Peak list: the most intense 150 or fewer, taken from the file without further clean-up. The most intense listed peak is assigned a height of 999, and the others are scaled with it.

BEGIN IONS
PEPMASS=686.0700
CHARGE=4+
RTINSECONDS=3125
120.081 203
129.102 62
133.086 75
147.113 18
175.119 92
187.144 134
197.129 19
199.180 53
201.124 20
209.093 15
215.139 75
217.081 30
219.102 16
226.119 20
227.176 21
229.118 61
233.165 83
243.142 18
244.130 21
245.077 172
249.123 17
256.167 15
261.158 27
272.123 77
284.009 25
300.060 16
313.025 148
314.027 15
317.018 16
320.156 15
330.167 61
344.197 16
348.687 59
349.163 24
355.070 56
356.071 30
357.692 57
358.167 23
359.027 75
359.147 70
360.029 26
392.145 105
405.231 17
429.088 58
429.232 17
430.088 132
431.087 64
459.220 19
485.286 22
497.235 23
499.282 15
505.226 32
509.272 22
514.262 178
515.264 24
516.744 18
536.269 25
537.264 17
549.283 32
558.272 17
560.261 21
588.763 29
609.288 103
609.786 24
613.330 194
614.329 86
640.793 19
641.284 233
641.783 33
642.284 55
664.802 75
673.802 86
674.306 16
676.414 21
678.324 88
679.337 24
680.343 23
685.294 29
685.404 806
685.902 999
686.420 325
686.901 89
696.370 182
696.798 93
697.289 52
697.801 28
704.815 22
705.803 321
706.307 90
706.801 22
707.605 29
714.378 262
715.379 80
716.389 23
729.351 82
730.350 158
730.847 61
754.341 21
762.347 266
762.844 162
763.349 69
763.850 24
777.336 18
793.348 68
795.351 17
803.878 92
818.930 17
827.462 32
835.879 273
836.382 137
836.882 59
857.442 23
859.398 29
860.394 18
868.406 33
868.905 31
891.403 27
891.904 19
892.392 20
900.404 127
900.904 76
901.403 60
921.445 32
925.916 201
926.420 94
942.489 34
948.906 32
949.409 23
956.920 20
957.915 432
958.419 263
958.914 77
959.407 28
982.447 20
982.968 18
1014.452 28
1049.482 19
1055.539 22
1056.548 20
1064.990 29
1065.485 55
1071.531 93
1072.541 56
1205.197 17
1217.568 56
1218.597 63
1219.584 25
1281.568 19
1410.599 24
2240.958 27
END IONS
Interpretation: NKDGVVTIDEFIESC(cam)Q(deam)KDENIMR
Confidence: tentative
Close rivals: NKDGVVTIDEFIESC(cam)QKDEN(deam)IMR (doubtful)
Peaks accounted for (top candidate): 957.915 -> y15(2+) | 705.803 -> y11(2+) | 835.879 -> y13(2+) | 762.347 -> y12(2+) | 958.419 -> y15(2+) 13C | 714.378 -> b7 | 641.284 -> y10(2+) | 120.081 -> immonium F | 613.330 -> b6 | 696.370 -> b7-H2O | 514.262 -> b5 | 245.077 -> internal DE | 762.844 -> y12(2+) 13C | 836.382 -> y13(2+) 13C | 187.144 -> internal TI-CO | 900.404 -> y14(2+) | 392.145 -> internal DEF | 696.798 -> y11-H2O(2+) | 1071.531 -> b10 | 175.119 -> y1 | 706.307 -> y11(2+) 13C | 614.329 -> b6 13C | 233.165 -> internal FI-CO | 715.379 -> b7 13C | 272.123 -> internal DGV | 958.914 -> y15(2+) 13C2 | 900.904 -> y14(2+) 13C | 215.139 -> internal TI | 763.349 -> y12(2+) 13C2 | 1218.597 -> b11 | 229.118 -> internal ID | 330.167 -> internal TID | 901.403 -> y14(2+) 13C2 | 836.882 -> y13(2+) 13C2 | 348.687 -> b7-H2O(2+) | 357.692 -> b7(2+) | 1072.541 -> b10 13C | 697.289 -> y11-NH3(2+) | 942.489 -> b9 | 641.783 -> y10(2+) 13C | 948.906 -> y15-H2O(2+) | 827.462 -> b8 | 505.226 -> internal IDEF | 217.081 -> internal ES | 588.763 -> y9-H2O(2+) | 959.407 -> y15(2+) 13C3 | 1014.452 -> y16(2+) | 891.403 -> y14-H2O(2+) | 261.158 -> internal FI | 536.269 -> b10(2+) | 1410.599 -> y11 | 515.264 -> b5 13C | 763.850 -> y12(2+) 13C3 | 949.409 -> y15-H2O(2+) 13C | 497.235 -> b5-NH3 | 244.130 -> internal KD | 201.124 -> internal VT | 226.119 -> b2-NH3 | 891.904 -> y14-H2O(2+) 13C | 197.129 -> internal TI-H2O | 982.968 -> b17(2+) | 249.123 -> b5-NH3(2+) | 405.231 -> b8-H2O(2+) | 429.232 -> internal VTID | 256.167 -> internal GVV

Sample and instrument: The analysed material came from Homo sapiens. The digest was prepared with trypsin. MS/MS fragmentation: HCD.